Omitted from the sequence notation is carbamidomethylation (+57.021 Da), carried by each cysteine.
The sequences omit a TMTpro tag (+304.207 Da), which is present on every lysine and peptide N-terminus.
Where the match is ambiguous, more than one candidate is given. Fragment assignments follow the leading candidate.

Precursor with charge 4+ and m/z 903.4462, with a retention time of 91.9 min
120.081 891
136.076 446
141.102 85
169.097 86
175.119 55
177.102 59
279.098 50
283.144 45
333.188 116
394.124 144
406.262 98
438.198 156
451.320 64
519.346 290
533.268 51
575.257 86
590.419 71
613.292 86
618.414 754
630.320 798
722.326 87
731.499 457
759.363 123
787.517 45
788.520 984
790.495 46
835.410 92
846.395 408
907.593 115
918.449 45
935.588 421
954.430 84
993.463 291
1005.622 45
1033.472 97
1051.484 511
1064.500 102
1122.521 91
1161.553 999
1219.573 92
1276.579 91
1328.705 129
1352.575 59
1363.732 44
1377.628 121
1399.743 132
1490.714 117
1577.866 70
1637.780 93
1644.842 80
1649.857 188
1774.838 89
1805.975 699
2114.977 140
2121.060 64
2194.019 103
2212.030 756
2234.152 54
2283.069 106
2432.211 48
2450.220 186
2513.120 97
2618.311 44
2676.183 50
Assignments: Imm-F 120.081, Imm-Y 136.076, internal AP-CO 141.102, internal AP 169.097, y1 175.119, internal YD 279.098, y3 333.188, internal YDD 394.124, b1 406.262, internal PPQD 438.198, b2 519.346, y5 533.268, internal PPQDH 575.257, a3 590.419, y6-NH3 613.292, b3 618.414, y6 630.320, internal PPQDHF 722.326, b4 731.499, y7 759.363, b5 788.520, y8 846.395, a6 907.593, b6 935.588, y9 993.463, y10 1064.500, y11 1161.553, y12 1276.579, b9 1328.705, y13 1377.628, b10 1399.743, y14 1490.714, y15 1637.780, y16 1774.838, y19 2114.977, b16 2121.060, y20-H2O 2194.019, y20 2212.030, b17 2234.152, y21 2283.069, b19-H2O 2432.211, b19 2450.220, y23 2513.120, b21 2618.311, y24 2676.183
Candidates, best first:
1. TLVLGFYDDAPPQDHFLTDPAFSEPAEGTR, almost certain
Elemental formula: C158[13C]7H241N37[15N]2O52; Precursor mass error: -0.9 ppm; Intensity explained: 81%; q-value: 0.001; Protein's organism: Rattus norvegicus; Observed mass: 3609.756 Da; Order not shown by the fragments: P12-D14, A26-E27, G28-T29

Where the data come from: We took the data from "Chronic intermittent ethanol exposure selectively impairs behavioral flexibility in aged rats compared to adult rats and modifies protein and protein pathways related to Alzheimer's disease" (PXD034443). The sample was prepared from Rattus norvegicus. Conditions of this sample: material: hippocampus; time: young adult (8 weeks old at start); tmt mix: ethanol gavage and water gavage rats; fraction: 22. The protease used was trypsin. Spectra from Q Exactive HF.